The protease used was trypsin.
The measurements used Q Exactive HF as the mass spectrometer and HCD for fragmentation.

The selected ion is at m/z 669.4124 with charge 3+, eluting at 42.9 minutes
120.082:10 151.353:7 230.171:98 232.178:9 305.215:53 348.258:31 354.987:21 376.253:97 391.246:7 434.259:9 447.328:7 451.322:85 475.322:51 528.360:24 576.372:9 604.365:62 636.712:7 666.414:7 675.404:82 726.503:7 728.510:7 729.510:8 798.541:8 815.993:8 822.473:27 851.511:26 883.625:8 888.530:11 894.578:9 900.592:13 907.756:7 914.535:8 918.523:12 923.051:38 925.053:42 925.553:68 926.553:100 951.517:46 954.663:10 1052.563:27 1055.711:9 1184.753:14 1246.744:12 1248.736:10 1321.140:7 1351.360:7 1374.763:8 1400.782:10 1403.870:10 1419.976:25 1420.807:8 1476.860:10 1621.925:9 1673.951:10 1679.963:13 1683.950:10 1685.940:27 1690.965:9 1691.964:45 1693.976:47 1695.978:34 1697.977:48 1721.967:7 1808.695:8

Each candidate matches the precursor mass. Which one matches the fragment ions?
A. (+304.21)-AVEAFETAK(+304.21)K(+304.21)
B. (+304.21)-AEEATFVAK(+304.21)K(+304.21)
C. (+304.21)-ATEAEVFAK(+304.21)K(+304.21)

Candidate A: (+304.21)-AVEAFETAK(+304.21)K(+304.21).

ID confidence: firm
Annotation: 451.322 y1+, 883.625 y2+, 954.663 y3+, 1055.711 y4+, 528.360 y4++, 1184.753 y5+, 666.414 y6++, 815.993 y9++, 376.253 b1+, 475.322 b2+, 604.365 b3+, 675.404 b4+, 822.473 b5+, 951.517 b6+, 1052.563 b7+, 348.258 a1+, 447.328 a2+, 576.372 a3+, 120.082 imm. F, 305.215 intact tag